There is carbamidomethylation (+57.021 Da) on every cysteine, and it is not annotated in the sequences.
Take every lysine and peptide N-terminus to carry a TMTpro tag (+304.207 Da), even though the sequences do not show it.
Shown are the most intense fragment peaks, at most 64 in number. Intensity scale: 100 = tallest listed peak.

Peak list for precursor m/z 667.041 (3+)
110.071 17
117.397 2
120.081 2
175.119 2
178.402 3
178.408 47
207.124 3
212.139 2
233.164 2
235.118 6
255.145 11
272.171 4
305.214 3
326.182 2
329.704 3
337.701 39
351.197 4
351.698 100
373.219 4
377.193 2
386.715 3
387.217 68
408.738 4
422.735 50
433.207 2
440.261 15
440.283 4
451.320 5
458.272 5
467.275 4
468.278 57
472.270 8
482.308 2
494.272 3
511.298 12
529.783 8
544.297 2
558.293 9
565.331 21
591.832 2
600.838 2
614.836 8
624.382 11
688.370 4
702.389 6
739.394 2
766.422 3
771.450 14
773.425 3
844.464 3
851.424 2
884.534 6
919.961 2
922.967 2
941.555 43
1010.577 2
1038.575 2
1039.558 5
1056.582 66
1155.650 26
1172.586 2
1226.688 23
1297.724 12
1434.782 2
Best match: YPHAAVN[+0.9840]GLFLAPAPR (firm)
Theoretical neutral mass: 1998.1012 Da | Protein: ER membrane protein complex subunit 9 (EMC9, Q9Y3B6) | Residues: 21-36 | Precursor neutral mass: 1998.101 Da | Stretches of unproven order: P13-A14
Ions assigned:
175.119 → y1+
272.171 → y2+
440.261 → y4+
511.298 → y5+
624.382 → y6+
771.450 → y7+
884.534 → y8+
941.555 → y9+
1056.582 → y10+
1155.650 → y11+
1226.688 → y12+
1297.724 → y13+
1434.782 → y14+
766.422 → y15++
468.278 → b1+
565.331 → b2+
702.389 → b3+
351.698 → b3++
773.425 → b4+
387.217 → b4++
844.464 → b5+
422.735 → b5++
472.270 → b6++
529.783 → b7++
558.293 → b8++
614.836 → b9++
688.370 → b10++
255.145 → y2-NH3+
326.182 → y3-NH3+
494.272 → y5-NH3+
1039.558 → y10-NH3+
440.283 → a1+
207.124 → internal PH-CO
235.118 → internal PH
377.193 → internal PHAA
433.207 → internal N[+0.9840]GLF
110.071 → immonium H
120.081 → immonium F
305.214 → whole tag

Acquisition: The sample was prepared from Homo sapiens. The digestion used trypsin. MS2 spectra: HCD, acquired on Orbitrap Fusion Lumos.